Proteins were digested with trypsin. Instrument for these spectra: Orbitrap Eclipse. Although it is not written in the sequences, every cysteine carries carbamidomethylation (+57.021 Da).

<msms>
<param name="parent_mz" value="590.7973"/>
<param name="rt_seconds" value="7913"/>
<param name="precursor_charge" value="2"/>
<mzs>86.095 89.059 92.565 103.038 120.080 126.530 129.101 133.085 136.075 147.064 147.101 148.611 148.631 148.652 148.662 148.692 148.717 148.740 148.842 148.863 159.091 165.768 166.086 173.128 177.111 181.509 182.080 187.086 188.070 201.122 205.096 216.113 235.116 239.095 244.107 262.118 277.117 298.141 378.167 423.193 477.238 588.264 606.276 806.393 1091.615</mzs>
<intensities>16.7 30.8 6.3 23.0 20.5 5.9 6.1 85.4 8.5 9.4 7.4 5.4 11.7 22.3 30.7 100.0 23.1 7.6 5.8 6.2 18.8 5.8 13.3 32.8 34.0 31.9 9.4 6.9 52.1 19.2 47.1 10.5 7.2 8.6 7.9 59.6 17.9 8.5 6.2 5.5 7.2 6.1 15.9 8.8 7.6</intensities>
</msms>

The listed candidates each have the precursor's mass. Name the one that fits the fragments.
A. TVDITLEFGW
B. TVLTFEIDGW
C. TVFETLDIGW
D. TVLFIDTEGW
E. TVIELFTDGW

The answer is TVFETLDIGW, option C.

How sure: secure
Interpreted peaks: Imm-L/I at 86.095, Imm-F at 120.080, Imm-W at 159.091, a2+ at 173.128, y1-H2O+ at 187.086, b2+ at 201.122, y1+ at 205.096, y2-H2O+ at 244.107, y2+ at 262.118, internal FET at 378.167, b4+ at 477.238, b7+ at 806.393